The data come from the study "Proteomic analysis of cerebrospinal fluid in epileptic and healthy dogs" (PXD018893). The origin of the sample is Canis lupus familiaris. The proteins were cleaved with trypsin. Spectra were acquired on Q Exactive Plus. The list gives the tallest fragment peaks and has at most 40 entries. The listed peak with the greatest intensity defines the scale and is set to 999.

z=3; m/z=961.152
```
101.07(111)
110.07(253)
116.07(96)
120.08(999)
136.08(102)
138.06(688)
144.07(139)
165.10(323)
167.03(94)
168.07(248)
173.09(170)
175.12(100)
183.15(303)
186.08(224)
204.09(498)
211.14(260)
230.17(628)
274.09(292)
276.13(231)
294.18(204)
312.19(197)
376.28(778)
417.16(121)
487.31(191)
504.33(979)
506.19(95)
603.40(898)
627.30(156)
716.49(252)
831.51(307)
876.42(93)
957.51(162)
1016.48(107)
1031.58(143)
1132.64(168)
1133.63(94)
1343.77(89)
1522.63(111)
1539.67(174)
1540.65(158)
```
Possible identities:
- FQDDPDGLHQLDGTPLTAEDIVQK(tmt) (prob. 90%)
Chemical formula: C123[13C]4H198N31[15N]O44
Residues whose order the peaks leave open: F1-Q2, P5-T14, P15-L16, T17-E19
Annotation: imm Q 101.07; imm H 110.07; imm F 120.08; internal-TA 173.09; internal-PL-CO 183.15; internal-PL 211.14; cleaved tag 230.17; b2 276.13; internal-TPL-H2O 294.18; internal-TPL 312.19; y1 376.28; internal-TAED 417.16; y2-NH3 487.31; y2 504.33; b4 506.19; y3 603.40; internal-PLTAED 627.30; y4 716.49; y5 831.51; y8 1132.64; b14 1539.67